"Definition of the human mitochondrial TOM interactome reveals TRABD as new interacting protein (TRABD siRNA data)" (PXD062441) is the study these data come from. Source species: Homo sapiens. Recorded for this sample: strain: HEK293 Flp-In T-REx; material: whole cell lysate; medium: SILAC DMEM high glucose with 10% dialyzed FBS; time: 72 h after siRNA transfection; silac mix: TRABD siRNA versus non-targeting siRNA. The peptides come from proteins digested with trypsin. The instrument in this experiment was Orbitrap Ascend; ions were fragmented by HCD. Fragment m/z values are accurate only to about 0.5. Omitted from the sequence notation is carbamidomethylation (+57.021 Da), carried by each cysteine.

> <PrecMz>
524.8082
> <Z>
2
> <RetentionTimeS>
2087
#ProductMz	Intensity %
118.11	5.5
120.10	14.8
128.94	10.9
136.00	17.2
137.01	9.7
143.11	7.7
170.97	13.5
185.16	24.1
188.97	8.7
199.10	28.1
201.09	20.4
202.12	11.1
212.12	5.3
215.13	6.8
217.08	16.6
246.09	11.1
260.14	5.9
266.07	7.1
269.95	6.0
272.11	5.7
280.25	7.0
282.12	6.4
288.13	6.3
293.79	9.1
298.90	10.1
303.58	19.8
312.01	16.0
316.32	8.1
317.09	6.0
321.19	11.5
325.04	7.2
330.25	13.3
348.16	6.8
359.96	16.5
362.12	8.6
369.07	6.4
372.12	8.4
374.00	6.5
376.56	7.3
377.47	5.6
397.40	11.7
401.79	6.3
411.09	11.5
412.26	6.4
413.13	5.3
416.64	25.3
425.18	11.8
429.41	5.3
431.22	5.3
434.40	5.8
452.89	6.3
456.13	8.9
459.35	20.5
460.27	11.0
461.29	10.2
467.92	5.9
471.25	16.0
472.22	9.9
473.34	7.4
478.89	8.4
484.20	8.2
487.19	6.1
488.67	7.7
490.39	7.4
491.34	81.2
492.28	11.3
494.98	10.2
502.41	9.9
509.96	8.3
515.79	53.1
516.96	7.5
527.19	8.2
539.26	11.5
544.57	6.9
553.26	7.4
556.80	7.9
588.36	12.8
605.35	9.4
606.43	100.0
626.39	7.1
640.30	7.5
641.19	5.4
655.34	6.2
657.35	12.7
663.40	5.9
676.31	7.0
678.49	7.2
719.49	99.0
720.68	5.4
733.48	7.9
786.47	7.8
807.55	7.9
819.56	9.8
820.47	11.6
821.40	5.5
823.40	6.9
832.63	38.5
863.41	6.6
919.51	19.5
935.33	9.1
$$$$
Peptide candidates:
#1 ESLIDGIK(+8)R(+10) [98%]
PTMs: a heavy SILAC label on K8 and a heavy SILAC label on R9 | Molecular formula: C32[13C]12H79N7[15N]6O15 | Theoretical neutral mass: 1047.6043 Da | Explained intensity: 41% | Bond coverage: 8 of 8 | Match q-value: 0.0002 | Order not fixed by the main ion series: none
Peak annotations:
y1 185.16
y2 321.19
y3 434.40
y4 491.34
y5 606.43
y6 719.49
y7 832.63
y8 919.51
b2 217.08
b3 330.25
y5-H2O 588.36
b2-H2O 199.10
b4-H2O 425.18
p-H2O++ 515.79
y4 M+1 492.28
y6 M+1 720.68